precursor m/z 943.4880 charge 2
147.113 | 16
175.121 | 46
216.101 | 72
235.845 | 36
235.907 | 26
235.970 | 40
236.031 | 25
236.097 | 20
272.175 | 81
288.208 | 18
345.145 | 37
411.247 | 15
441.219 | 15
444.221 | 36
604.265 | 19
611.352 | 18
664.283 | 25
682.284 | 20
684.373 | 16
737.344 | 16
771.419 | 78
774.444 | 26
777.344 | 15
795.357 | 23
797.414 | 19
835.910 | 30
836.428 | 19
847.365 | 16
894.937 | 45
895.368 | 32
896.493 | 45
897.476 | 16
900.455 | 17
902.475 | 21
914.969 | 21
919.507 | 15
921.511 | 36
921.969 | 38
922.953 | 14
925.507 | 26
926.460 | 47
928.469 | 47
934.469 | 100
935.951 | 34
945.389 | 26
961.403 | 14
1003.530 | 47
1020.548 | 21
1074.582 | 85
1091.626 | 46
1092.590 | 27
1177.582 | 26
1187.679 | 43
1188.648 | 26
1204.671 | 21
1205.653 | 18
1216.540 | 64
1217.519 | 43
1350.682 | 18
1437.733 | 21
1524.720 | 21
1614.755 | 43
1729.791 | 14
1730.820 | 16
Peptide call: SQESSYIATQYSLRPR
P(correct): 99%
Close rivals: -
Modifications: none
Calculated mass: 1884.9330 Da
Precursor error: +15.1 ppm
Cleavages seen: 9 of 15
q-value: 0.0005
Protein match: Delta(14)-sterol reductase LBR (LBR, Q14739)
Residues: 156-171
Ion assignments: y1 at 175.12; b2 at 216.10; y2 at 272.18; b3 at 345.15; y3-NH3 at 411.25; y5-NH3 at 611.35; b6 at 682.28; y11²⁺ at 684.37; y13²⁺ at 771.42; y6-NH3 at 774.44; b7-H2O at 777.34; b7 at 795.36; y7-NH3 at 902.48; y7 at 919.51; precursor-H2O²⁺ at 934.47; y8-NH3 at 1003.53; y8 at 1020.55; y9-NH3 at 1074.58; y10-NH3 at 1187.68; y10 at 1204.67; y12-NH3 at 1437.73; b14 at 1614.76

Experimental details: The sample is from Homo sapiens. Peptides were produced with trypsin as the protease. Tandem mass spectra were obtained on Q Exactive by means of HCD fragmentation.